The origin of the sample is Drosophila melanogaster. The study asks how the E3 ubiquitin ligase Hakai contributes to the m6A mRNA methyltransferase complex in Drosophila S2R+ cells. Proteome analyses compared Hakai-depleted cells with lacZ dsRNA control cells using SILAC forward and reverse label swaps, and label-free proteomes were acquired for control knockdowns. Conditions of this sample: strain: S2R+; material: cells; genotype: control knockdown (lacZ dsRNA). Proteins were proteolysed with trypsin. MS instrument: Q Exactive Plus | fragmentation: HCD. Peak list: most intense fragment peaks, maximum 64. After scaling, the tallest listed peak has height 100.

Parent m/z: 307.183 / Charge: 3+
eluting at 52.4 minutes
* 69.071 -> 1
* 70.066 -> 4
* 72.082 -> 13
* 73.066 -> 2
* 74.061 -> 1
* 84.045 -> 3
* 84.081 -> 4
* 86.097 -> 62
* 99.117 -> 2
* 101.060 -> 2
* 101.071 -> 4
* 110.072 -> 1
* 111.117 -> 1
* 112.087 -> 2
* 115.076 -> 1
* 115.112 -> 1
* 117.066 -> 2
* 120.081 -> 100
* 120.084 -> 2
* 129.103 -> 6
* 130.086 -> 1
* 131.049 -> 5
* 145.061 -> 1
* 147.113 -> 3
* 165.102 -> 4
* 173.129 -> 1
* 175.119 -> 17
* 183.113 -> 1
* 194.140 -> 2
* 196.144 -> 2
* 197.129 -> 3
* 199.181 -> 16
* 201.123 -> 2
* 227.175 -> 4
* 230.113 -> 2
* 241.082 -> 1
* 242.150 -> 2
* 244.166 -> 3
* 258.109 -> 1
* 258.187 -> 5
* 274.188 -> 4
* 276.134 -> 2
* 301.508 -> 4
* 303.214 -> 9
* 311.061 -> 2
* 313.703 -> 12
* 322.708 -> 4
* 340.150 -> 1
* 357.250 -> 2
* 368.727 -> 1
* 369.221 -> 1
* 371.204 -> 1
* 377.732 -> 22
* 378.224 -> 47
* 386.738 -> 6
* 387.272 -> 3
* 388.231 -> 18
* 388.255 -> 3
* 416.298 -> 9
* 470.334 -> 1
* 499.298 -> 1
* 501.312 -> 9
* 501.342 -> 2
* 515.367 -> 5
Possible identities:
1) FQEVLKR (99%)
Modifications: none; Formula: C42H70N12O11; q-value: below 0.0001; Protein: Protein MON2 homolog (mon2, Q9VLT1); Position in protein: 1572-1578; Organism: Drosophila melanogaster; Measured neutral mass: 918.527 Da; Order taken from the database: none
Fragment ions: 72.082 [V immonium], 84.045 [E-H2O immonium], 84.081 [K-NH3 immonium], 86.097 [L/I immonium], 101.071 [Q immonium], 112.087 [R-NH3 immonium], 120.081 [F immonium], 175.119 [y1], 230.113 [internal-QE-CO], 258.109 [internal-QE], 258.187 [y4^2+], 276.134 [b2], 301.508 [precursor-NH3^3+], 303.214 [y2], 313.703 [y5-H2O^2+], 322.708 [y5^2+], 377.732 [y6-H2O^2+], 378.224 [y6-NH3^2+], 386.738 [y6^2+], 416.298 [y3], 515.367 [y4]